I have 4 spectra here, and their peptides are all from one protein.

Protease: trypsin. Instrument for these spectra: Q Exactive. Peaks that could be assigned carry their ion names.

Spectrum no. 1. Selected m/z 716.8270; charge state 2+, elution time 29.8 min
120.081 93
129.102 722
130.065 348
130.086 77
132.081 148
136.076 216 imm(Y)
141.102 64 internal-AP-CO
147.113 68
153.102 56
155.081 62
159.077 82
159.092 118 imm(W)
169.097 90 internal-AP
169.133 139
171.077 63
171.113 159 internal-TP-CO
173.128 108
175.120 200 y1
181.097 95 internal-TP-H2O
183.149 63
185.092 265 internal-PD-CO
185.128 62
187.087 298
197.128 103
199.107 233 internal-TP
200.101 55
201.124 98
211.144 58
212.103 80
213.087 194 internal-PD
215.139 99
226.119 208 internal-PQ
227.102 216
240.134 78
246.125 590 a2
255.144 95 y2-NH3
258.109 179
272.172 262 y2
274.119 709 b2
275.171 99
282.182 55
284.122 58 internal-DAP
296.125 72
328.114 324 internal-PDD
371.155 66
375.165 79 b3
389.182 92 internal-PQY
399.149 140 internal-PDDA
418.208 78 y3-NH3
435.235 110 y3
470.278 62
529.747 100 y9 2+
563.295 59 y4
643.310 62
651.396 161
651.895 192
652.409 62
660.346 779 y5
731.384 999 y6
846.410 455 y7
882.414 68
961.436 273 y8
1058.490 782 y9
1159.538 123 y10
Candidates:
  SWTPDDAPQYPR | confident, 99%

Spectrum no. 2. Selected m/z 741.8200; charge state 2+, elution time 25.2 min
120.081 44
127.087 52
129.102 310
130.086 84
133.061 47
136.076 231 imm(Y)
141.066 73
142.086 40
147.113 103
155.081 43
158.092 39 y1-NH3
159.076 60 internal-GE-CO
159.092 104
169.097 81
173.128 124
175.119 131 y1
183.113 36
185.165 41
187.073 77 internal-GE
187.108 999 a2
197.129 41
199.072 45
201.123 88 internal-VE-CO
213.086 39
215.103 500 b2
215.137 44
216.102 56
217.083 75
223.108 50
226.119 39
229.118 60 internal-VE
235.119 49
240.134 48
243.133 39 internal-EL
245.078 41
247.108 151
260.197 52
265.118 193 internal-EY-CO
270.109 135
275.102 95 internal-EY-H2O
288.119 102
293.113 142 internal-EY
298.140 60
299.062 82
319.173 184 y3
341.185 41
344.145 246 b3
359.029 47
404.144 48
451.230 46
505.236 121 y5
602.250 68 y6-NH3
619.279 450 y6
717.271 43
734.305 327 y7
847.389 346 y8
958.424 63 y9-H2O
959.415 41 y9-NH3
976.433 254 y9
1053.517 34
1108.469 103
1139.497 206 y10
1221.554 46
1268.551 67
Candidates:
  DVEYELDNGEGSR | confident, 99%

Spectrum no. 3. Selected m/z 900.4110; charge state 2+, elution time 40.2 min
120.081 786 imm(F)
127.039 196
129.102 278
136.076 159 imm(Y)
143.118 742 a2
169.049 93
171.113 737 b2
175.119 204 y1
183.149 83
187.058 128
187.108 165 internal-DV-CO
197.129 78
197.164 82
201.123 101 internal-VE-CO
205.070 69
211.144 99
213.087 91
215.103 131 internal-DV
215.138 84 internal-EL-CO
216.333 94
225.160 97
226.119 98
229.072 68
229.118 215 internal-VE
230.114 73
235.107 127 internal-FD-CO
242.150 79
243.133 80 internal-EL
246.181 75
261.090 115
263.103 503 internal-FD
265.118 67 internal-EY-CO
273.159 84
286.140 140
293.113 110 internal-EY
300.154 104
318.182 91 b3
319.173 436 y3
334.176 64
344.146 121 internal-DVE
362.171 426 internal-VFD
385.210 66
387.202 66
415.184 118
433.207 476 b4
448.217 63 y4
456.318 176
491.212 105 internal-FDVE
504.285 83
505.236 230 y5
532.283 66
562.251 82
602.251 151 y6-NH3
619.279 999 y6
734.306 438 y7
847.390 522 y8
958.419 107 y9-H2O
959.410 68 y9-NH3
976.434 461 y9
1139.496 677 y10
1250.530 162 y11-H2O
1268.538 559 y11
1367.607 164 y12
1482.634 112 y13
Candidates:
  AVFDVEYELDNGEGSR | confident, 99%

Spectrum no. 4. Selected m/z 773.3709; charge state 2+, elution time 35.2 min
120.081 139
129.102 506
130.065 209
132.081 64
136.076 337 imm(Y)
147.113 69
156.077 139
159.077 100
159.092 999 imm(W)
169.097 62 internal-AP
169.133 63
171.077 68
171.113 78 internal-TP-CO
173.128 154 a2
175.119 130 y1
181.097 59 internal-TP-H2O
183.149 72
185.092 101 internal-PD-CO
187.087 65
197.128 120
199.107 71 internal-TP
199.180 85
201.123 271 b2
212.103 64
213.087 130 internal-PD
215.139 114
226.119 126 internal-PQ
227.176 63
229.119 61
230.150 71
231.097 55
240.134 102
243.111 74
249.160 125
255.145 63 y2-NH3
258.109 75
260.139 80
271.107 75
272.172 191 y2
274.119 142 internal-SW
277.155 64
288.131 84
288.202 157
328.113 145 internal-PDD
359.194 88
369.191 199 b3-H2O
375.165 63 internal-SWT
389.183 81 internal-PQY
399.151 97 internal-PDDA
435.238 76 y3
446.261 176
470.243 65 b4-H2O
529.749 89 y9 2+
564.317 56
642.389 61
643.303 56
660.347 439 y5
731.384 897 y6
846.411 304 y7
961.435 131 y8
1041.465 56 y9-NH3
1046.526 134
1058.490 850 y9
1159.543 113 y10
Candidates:
  ISWTPDDAPQYPR | confident, 99%

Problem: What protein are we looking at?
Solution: Cofilin (AA0117_g4037, A0A177DJS2, Alternaria alternata).

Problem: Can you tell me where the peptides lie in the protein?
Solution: AVFDVEYELDNGEGSR (76-91), DVEYELDNGEGSR (79-91), ISWTPDDAPQYPR (97-109), SWTPDDAPQYPR (98-109).

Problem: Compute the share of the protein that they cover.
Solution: The coverage comes to 29 of 151 residues, or 19%.